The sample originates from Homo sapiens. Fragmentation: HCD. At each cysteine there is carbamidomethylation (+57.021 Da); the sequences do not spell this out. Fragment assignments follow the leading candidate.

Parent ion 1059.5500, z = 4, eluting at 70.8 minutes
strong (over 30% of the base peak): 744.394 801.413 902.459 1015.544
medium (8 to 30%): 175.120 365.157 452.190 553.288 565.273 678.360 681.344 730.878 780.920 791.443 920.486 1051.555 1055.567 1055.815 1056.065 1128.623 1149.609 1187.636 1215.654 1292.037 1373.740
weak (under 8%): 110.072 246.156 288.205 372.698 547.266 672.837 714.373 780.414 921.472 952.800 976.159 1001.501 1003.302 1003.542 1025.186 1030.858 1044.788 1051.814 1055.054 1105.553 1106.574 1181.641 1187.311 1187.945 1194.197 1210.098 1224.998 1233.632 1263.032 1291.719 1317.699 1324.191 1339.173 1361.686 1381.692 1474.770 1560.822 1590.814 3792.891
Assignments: {"y8": 902.459, "y7": 801.413, "y9": 1015.544, "y6": 744.394, "y13-H2O++": 678.360, "y23++": 1187.636, "y11": 1215.654, "y10": 1128.623, "y1": 175.120, "y13": 1373.740, "y14": 1474.770, "b11": 1317.699, "y6++": 372.698, "y25++": 1324.191, "y2": 288.205, "Imm-H": 110.072, "prec-H2O++++": 1055.054}
Putative peptide: (ac)-QIHMERVKVGPGLTLCAKGCAAILDTGTSLITGPTEEIR (probable)
PTMs: acetylation on the N-terminus
Chemical formula: C181H308N52O58S3
Calculated mass: 4234.1912 Da
Mass error: -4.8 ppm
Intensity explained: 55%
Backbone bonds with an ion: 13 of 38
Species: Homo sapiens